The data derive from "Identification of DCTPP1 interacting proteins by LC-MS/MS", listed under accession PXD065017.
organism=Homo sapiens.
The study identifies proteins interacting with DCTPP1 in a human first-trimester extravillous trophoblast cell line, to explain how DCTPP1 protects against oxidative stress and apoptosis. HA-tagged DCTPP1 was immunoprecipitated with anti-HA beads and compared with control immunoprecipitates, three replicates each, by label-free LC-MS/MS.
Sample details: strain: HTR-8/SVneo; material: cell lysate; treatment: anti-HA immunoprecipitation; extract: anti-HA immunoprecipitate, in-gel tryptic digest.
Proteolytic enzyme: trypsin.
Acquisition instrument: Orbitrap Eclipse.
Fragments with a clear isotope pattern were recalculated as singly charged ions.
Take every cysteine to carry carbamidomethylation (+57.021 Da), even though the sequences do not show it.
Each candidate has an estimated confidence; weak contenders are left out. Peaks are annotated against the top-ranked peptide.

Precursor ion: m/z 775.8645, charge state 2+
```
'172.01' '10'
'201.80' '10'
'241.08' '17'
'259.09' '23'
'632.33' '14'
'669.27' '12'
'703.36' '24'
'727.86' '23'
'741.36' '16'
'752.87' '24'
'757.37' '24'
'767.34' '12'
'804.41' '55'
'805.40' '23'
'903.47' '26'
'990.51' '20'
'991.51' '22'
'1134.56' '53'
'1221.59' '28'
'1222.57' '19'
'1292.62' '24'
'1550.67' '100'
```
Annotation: y5 = 632.33, y6 +A = 703.36, y7 +T = 804.41, y8 +V = 903.47, y9 +S = 990.51, y11 +GS = 1134.56, y12 +S = 1221.59, y13 +A = 1292.62, b2 +EE = 259.09, b2-H2O = 241.08, y9 iso1 = 991.51
Putative peptide: EEASGSSVTAEEAK(fo)K (60%) / EEASGSSVTAEEAKK(fo) (30%)
Same sequence; the site is what is uncertain.
Protein: X-ray repair cross-complementing protein 5 (XRCC5, P13010)
Location: 689-703
Protein's organism: Homo sapiens